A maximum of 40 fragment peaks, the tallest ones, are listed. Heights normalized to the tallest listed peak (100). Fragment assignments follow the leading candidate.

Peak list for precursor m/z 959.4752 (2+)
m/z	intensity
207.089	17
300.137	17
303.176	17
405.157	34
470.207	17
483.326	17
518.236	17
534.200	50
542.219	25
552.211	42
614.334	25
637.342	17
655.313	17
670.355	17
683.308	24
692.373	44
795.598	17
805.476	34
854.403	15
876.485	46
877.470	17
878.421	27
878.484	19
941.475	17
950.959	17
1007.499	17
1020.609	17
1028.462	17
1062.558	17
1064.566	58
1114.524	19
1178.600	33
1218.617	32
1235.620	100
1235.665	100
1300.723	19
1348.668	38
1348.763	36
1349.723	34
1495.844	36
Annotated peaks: 692.373 = y5+, 805.476 = y6+, 876.485 = y7+, 1064.566 = y9+, 1178.600 = y10+, 1235.620 = y11+, 1348.763 = y12+, 1495.844 = y13+, 683.308 = b6+, 854.403 = b8+, 1218.617 = y11-NH3+, 877.470 = y16-NH3++, 405.157 = b4-H2O+, 552.211 = b5-H2O+, 655.313 = a6+, 950.959 = p-NH3++
Candidates:
- M(ox)SSTFIGNSTAIQELFR - 99%
Elemental formula: C83H132N22O28S
Monoisotopic mass: 1916.9302 Da
Precursor mass error: +2.9 ppm
Measured neutral mass: 1916.936 Da
Residues the ladder does not order: M1-T4, S9-T10, Q13-R17

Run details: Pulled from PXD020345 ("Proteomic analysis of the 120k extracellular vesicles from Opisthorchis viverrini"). Organism of origin: Opisthorchis viverrini. The study characterises the proteome of purified 120k extracellular vesicles secreted by adult Opisthorchis viverrini liver flukes. The vesicles were split by sequential extraction into surface peptides released by trypsin shaving, intravesicular cargo proteins and membrane proteins. Cargo and membrane proteins were each run on a gel and cut into five slices. Sample details: material: 120k extracellular vesicles from adult worm excretory/secretory products; medium: RPMI 1640 with 1% glucose; extract: intravesicular cargo proteins (sonication release); fraction: gel slice 4. Proteolytic enzyme: trypsin. Instrument = TripleTOF 6600.